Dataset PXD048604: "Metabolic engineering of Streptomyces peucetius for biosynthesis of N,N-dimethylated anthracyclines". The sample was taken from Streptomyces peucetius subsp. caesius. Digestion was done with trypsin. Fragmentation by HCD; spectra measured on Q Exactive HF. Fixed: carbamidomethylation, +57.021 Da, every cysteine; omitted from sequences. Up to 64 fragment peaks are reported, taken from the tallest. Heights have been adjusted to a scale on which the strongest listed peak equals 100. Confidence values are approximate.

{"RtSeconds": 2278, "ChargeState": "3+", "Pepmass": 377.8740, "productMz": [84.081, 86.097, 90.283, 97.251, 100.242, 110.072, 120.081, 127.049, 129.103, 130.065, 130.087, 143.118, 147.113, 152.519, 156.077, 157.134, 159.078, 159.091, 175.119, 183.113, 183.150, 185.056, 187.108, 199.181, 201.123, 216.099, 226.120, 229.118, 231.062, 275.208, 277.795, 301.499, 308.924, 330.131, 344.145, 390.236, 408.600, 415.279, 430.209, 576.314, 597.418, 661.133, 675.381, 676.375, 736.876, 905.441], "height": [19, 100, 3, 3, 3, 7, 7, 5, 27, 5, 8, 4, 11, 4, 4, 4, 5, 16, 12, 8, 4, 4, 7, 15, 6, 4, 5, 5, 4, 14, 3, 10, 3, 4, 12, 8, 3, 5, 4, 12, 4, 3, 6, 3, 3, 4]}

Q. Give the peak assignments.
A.
147.113	y1+
275.208	y2+
390.236	y3+
576.314	y4+
675.381	y5+
905.441	y7+
129.103	y1-H2O+
130.087	y1-NH3+
187.108	y3-NH3++
199.181	a2+
201.123	LD-CO internal
229.118	LD internal
231.062	DD internal
330.131	DDV internal
344.145	LDD internal
430.209	WDK internal
84.081	imm. K-NH3
86.097	imm. L/I
159.091	imm. W

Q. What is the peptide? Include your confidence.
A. ILDDVWDKK (99%)

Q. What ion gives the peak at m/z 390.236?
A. m/z 390.236 is due to y3+, that is, the last 3 residues (DKK), charge 1+.